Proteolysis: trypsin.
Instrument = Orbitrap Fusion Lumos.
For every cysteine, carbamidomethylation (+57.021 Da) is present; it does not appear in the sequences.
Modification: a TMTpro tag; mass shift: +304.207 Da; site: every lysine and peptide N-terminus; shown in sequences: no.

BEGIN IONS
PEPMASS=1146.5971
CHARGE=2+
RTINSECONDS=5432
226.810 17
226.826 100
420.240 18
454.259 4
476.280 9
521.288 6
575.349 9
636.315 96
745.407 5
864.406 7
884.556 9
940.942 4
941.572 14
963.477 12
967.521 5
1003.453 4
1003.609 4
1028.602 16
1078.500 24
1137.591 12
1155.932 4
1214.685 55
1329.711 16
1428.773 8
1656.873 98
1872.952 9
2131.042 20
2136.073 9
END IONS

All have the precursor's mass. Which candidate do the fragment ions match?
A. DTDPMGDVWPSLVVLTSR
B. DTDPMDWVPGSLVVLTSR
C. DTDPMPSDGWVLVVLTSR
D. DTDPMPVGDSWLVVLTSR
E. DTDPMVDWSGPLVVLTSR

The answer is E.

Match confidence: 99%
Fragment ions: 420.240 is b1, 476.280 is y4, 521.288 is b2, 575.349 is y5, 636.315 is b3, 864.406 is b5, 884.556 is y8, 941.572 is y9, 963.477 is b6, 1028.602 is y10, 1078.500 is b7, 1137.591 is prec-18^2+, 1214.685 is y11, 1329.711 is y12, 1428.773 is y13, 1656.873 is y15, 1872.952 is y17